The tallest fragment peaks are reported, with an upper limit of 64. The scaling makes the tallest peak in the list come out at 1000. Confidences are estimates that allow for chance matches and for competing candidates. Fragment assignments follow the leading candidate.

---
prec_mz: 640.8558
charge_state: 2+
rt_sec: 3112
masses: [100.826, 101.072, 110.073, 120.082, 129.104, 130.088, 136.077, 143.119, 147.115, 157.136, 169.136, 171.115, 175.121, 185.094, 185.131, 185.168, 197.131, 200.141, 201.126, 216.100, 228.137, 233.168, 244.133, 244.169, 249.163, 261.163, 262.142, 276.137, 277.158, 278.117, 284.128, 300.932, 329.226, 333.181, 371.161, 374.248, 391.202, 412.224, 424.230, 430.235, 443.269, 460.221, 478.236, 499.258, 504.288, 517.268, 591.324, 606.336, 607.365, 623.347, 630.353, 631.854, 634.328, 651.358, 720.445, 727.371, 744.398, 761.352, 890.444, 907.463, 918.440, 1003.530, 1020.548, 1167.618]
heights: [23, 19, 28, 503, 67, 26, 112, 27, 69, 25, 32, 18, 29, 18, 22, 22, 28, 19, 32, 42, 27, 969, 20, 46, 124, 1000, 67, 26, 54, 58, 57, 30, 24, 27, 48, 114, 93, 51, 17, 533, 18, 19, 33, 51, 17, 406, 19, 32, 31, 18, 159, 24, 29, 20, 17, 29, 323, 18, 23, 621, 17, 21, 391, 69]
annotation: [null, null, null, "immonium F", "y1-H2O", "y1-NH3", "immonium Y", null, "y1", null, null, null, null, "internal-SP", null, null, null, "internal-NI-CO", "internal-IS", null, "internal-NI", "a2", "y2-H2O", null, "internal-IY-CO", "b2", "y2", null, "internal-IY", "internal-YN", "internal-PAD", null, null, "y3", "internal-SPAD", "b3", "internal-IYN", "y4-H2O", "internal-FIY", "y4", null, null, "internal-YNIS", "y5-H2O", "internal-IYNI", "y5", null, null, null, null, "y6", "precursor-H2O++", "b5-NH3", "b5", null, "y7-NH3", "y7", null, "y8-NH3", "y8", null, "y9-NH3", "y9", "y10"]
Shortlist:
1. LFIYNISPADK (0.99)
Modified residues: none
Molecular formula: C61H93N13O17
Calculated monoisotopic mass: 1279.6812 Da
Explained intensity: 91%
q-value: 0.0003
Neutral mass: 1279.697 Da
Residues whose order the peaks leave open: none

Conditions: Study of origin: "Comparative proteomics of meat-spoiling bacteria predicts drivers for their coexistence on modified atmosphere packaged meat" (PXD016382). Sample conditions: material: bacterial cells; medium: meat simulation medium; time: exponential growth phase. Digested with trypsin. Mass spectrometer Q Exactive HF-X, fragmentation HCD.